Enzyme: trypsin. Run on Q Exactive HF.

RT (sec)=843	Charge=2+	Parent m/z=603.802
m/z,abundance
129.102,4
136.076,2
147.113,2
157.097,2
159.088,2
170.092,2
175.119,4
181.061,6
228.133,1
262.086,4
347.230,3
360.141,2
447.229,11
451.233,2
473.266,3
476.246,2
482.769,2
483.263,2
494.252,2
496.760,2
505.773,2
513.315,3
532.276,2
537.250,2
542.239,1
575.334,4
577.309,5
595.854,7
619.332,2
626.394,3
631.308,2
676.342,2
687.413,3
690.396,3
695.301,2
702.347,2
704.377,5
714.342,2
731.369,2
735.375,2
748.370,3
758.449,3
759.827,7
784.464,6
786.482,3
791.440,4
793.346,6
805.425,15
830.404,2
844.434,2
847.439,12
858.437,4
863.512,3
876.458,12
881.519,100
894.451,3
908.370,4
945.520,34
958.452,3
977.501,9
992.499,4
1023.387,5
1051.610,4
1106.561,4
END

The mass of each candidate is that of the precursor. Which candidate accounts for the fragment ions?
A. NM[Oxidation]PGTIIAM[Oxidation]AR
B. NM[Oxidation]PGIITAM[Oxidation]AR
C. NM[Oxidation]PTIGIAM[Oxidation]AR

A, peptide NM[Oxidation]PGTIIAM[Oxidation]AR. Matched b and y ion counts: 7 for A, 5 for B and 5 for C.

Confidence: very strong
Annotated peaks:
y1 175.119
y5 577.309
y6 690.396
y7 791.440
y9 945.520
y9^2+ 473.266
b2 262.086
y5-64 513.315
y8-64 784.464
y9-64 881.519